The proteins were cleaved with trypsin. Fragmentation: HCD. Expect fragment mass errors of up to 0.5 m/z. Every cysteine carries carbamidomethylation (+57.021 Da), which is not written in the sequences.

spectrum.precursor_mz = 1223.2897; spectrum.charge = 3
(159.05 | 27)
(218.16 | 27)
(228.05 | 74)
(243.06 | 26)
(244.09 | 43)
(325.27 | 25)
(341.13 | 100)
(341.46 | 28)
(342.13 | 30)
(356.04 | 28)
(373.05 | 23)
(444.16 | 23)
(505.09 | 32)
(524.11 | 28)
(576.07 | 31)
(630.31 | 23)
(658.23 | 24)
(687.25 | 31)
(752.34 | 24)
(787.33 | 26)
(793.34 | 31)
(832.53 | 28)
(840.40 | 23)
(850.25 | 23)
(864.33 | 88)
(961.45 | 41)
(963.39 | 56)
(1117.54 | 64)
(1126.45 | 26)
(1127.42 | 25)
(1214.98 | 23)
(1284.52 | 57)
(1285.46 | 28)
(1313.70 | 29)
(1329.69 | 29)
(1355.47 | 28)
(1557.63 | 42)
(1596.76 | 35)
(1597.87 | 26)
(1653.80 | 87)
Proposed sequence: LNIAGTDTLVFSVVINQVLLSDAGTYVCQAGDDAK (good)
Modified residues: only the fixed ones | Formula: C160H259N41O55S | Theoretical neutral mass: 3666.8451 Da | Explained intensity: 49% | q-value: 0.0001 | Neutral mass: 3666.847 Da | Order not fixed by the main ion series: L1-N2, A4-L20, S21-D22, G24-T25, C28-Q29, G31-D33, A34-K35
Identified fragments:
341.13 → b3
864.33 → y8
228.05 → b2
1117.54 → a11
1284.52 → y12
963.39 → y9
1557.63 → y15
505.09 → y5
576.07 → y6
687.25 → y7-NH3
1313.70 → b13-H2O
1355.47 → y13
1285.46 → y12 iso1
218.16 → y2
1126.45 → y10